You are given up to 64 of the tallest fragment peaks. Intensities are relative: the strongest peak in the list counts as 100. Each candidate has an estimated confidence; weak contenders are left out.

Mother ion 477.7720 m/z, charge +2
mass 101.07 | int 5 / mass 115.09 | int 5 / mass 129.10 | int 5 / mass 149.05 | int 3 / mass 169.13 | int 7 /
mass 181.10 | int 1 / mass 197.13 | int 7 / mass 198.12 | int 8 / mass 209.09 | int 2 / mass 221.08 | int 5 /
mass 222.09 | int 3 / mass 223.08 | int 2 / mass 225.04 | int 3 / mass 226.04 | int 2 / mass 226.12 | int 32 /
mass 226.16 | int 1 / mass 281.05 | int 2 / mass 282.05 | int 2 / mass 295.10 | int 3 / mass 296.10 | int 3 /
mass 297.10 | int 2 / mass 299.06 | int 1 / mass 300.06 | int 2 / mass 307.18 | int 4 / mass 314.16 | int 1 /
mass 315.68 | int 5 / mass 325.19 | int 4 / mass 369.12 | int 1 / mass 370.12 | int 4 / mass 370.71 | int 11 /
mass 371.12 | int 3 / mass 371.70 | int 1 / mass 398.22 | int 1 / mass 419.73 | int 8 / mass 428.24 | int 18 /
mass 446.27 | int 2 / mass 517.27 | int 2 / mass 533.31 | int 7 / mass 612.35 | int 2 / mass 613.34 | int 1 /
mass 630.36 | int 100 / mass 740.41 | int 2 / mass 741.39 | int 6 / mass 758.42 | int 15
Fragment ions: 101.07 imm(Q); 169.13 a_2; 197.13 b_2; 198.12 int(PQ-CO); 226.12 int(PQ); 307.18 b_3-H2O; 315.68 y_6^2+; 325.19 b_3; 370.71 y_7-H2O^2+; 398.22 int(PSGR); 419.73 y_8-NH3^2+; 428.24 y_8^2+; 446.27 y_4; 533.31 y_5; 612.35 y_6-H2O; 613.34 y_6-NH3; 630.36 y_6; 740.41 y_7-H2O; 741.39 y_7-NH3; 758.42 y_7
Peptide: VPQPSGRTL
Assignment confidence: 99%
Lower-ranked matches: nothing close
Mods: none; Monoisotopic mass: 953.5294 Da; Intensity explained: 80%; Protein match: Nuclear factor of activated T-cells, cytoplasmic 1 (NFATC1, O95644); Neutral mass: 953.529 Da; Order not shown by the fragments: G6-L9

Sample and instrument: Organism of origin: Homo sapiens. The sample: clinical group: metastatic ovarian cancer; extract: HLA class I immunopeptidome. Was there a digestion step? No, the peptides were measured without protease treatment. Instrument: Orbitrap Eclipse, HCD.